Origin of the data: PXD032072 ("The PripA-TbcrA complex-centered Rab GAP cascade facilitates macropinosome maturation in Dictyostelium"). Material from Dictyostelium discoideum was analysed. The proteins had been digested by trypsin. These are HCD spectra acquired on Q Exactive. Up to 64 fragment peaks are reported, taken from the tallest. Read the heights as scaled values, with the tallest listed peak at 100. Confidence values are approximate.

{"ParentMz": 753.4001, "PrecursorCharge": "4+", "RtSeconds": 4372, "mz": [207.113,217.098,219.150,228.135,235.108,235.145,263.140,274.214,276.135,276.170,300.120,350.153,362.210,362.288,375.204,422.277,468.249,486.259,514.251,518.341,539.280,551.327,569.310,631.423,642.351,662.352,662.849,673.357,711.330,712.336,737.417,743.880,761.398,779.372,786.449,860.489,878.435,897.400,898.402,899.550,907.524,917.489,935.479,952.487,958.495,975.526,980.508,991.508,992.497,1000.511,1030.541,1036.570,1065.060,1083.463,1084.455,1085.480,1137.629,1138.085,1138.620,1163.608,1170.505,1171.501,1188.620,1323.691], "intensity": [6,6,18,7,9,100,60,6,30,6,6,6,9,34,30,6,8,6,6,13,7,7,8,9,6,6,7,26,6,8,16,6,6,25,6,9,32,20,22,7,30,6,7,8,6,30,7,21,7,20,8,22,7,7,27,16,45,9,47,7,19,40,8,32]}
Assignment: VYVFQVFKPSDLTYWTEGLK(cm)EFKK
Match confidence: likely, 75%
Close rivals: none close
Peak labels: 235.145 a(2) | 263.140 b(2) | 300.120 internal-PSD | 362.210 b(3) | 375.204 internal-VFQ | 422.277 y(3) | 486.259 internal-EGLK(cm) | 514.251 internal-PSDLT | 551.327 y(4) | 569.310 y(9)^2 | 662.352 y(10)^2 | 662.849 y(10)^2 iso1 | 737.417 y(5) | 743.880 y(11)^2 | 907.524 y(7) | 991.508 y(16)-H2O^2 | 1000.511 y(16)^2 | 1036.570 y(8) | 1137.629 y(9) | 1138.085 y(18)^2 | 1323.691 y(10)